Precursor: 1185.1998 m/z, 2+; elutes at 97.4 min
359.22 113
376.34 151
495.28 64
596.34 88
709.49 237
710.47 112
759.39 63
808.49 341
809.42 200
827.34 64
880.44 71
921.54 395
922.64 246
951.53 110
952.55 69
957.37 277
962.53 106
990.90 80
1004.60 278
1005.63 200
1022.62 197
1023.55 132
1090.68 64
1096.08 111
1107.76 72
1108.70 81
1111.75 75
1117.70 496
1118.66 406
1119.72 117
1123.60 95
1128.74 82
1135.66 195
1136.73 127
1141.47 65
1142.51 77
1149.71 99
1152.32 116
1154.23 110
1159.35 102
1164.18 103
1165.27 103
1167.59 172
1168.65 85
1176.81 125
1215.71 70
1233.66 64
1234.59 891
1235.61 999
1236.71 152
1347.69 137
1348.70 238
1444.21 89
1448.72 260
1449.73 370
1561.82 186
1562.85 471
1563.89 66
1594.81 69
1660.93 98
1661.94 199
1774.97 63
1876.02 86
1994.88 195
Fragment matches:
| m/z | ion |
|---|---|
| 376.34 | y1 +K[+229.1629] |
| 880.44 | y5 |
| 951.53 | y6 +A |
| 1234.59 | y9 +PSV |
| 1347.69 | y10 +L |
| 1448.72 | y11 +T |
| 1561.82 | y12 +L |
| 1660.93 | y13 +V |
| 495.28 | b2 +[+229.1629]-HQ |
| 596.34 | b3 +T |
| 709.49 | b4 +L |
| 808.49 | b5 +V |
| 921.54 | b6 +L |
| 1022.62 | b7 +T |
| 1135.66 | b8 +L |
| 359.22 | y1-NH3 |
| 1004.60 | b7-H2O |
| 1117.70 | b8-H2O |
| 1215.71 | b9-NH3 |
| 1107.76 | a8 |
| 710.47 | b4 13C |
| 809.42 | b5 13C |
| 922.64 | b6 13C |
| 952.55 | y6 13C |
| 1023.55 | b7 13C |
| 1118.66 | b8-H2O 13C |
| 1136.73 | b8 13C |
Match: [+229.1629]-HQTLVLTLPSVAFLEDK[+229.1629] (confidence 0.99)
Elemental formula: C104[13C]8H183N23[15N]2O30
Monoisotopic mass: 2368.3772 Da
Precursor error: +3.3 ppm
Intensity explained: 50%
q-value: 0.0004
Organism: Mus musculus
Measured neutral mass: 2368.385 Da

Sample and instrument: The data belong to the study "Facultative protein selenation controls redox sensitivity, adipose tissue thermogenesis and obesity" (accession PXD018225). The sample was taken from Mus musculus. Proteins were cut into peptides with trypsin. How were the spectra acquired? On LTQ Orbitrap Velos, using CID. Fragment tolerance: 0.5 m/z.